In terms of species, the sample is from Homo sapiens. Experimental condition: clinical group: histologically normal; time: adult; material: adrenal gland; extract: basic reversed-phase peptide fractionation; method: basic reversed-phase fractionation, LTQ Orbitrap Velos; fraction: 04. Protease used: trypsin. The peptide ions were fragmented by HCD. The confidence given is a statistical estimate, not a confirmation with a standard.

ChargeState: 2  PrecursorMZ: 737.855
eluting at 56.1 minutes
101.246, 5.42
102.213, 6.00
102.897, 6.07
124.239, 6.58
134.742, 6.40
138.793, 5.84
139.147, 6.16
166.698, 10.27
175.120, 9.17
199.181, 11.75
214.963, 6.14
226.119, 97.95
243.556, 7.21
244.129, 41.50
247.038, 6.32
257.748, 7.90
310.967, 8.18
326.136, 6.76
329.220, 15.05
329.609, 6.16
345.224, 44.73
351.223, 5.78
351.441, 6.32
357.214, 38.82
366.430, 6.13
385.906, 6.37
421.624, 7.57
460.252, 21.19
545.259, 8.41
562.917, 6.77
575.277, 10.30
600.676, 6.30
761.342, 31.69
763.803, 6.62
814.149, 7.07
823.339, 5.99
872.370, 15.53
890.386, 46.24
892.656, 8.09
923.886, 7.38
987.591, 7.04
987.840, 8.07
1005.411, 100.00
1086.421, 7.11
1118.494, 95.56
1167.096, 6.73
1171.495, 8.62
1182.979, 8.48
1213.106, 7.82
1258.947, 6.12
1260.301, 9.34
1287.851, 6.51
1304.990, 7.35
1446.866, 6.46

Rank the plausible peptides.
(+43.01)-SLIIDEGEDDLGR (99%)

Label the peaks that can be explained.
y1 175.120
b2-H2O 226.119
b2 244.129
a3 329.220
y3 345.224
b3 357.214
y4 460.252
y5 575.277
y7 761.342
y8-H2O 872.370
y8 890.386
y9 1005.411
y10 1118.494

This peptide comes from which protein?
Copper chaperone for superoxide dismutase (CCS, O14618), residues 197 to 209.

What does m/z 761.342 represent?
Ion: y7. m/z: 761.342. Corresponds to the last 7 residues (GEDDLGR), charge 1+.

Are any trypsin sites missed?
It has none.

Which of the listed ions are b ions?
b2 and b3.